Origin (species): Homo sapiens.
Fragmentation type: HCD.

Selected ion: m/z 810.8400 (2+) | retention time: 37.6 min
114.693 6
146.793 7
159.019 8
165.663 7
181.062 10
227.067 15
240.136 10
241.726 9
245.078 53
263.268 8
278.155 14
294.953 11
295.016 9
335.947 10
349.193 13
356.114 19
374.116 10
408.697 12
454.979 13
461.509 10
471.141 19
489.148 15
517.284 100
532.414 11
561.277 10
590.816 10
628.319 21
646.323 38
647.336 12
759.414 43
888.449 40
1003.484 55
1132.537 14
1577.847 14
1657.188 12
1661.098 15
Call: EDEDEDEIEPAAMK
Est. probability: 99%
PTMs: none | Molecular formula: C65H101N15O31S | Calculated mass: 1619.6509 Da | Backbone bonds with an ion: 10 of 13 | Taxon: Homo sapiens | Observed mass: 1619.665 Da | Residues whose order the peaks leave open: E1-D2, P10-A11, M13-K14
What each peak is:
- 227.067: b2-H2O
- 240.136: int. PAA
- 245.078: b2
- 278.155: y2
- 349.193: y3
- 356.114: b3-H2O
- 374.116: b3
- 471.141: b4-H2O
- 489.148: b4
- 517.284: y5
- 628.319: y6-H2O
- 646.323: y6
- 759.414: y7
- 888.449: y8
- 1003.484: y9
- 1132.537: y10